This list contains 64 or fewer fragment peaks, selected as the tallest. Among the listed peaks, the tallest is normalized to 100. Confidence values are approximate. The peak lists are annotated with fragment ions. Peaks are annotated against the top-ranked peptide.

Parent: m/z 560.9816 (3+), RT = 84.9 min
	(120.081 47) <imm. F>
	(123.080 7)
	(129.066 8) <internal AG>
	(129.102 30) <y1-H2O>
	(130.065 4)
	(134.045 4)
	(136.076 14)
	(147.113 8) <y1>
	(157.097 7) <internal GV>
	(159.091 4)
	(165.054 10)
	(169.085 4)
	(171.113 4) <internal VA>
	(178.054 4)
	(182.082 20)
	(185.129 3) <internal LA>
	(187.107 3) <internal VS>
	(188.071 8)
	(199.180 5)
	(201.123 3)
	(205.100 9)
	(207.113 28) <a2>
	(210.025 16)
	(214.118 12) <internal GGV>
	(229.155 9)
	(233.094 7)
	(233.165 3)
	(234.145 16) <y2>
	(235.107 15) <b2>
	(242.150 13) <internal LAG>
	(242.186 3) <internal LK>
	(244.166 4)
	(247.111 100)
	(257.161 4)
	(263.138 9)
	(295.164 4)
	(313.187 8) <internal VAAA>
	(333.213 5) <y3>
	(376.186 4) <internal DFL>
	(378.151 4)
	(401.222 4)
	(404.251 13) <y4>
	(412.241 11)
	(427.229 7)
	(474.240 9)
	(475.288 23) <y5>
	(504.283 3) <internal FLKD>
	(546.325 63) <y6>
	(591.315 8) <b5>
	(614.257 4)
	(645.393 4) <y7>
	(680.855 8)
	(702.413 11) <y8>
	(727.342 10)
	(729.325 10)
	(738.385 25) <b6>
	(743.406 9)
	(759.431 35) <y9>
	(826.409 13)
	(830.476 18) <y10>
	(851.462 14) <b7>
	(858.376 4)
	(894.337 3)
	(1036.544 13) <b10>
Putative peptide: SFLKDFLAGGVAAAVSK
Chance of being right: 99%
Not ruled out: none found
Modifications: none; Precursor error: -1.0 ppm; Backbone bonds with an ion: 13 of 16; From protein: ADP/ATP translocase 1 (SLC25A4, P12235); Taxon: Homo sapiens; Neutral mass: 1679.923 Da; Order not shown by the fragments: S1-F2, L3-D5

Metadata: Organism(s): Homo sapiens. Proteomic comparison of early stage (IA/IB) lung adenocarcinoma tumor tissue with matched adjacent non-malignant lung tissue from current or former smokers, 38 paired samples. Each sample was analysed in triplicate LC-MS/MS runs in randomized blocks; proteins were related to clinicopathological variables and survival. Ions fragmented via HCD.